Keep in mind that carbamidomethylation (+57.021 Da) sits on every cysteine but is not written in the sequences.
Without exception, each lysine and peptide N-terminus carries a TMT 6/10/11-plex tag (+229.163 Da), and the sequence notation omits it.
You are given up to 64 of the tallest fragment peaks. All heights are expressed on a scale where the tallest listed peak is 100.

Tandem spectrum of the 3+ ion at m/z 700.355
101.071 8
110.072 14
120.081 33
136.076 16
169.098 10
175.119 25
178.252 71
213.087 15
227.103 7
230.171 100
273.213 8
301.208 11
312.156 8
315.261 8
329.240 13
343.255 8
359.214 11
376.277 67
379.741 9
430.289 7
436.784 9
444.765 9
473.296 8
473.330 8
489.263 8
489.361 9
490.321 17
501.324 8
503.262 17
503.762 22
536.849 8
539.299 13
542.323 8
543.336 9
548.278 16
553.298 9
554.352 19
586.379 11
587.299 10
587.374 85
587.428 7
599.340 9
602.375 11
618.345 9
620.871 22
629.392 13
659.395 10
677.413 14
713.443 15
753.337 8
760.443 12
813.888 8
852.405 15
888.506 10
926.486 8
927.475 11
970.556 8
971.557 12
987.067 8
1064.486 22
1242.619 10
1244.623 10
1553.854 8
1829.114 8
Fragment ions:
mz,ion
175.119,y1
753.337,y6
852.405,y7
1064.486,y9
343.255,b1
430.289,b2
602.375,b4
659.395,b5
760.443,b6
888.506,b7
315.261,a1
101.071,immonium Q
120.081,immonium F
230.171,intact tag
Sequences that fit:
- LSTAGTQFPDVFACAER (confident)
Modifications: only the fixed ones | Formula: C89[13C]4H144N23[15N]O29S | Protein match: NADPH-dependent FMN reductase (Dhaf_2817, B8FXC2) | Protein positions: 130-146 | Organism: Desulfitobacterium hafniense | Specificity: one end was not made by the enzyme | Stretches of unproven order: T3-A4, P9-D10, F12-E16

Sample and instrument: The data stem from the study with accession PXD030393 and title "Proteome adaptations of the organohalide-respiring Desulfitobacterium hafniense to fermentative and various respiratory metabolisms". The biological material was derived from Desulfitobacterium hafniense DCB-2. Sample conditions: strain: DCB-2; material: cells; extract: OFF-Gel peptide fraction; fraction: 02. For digestion, trypsin was used. For these measurements the instrument was Orbitrap Fusion Lumos and fragmentation was done by HCD.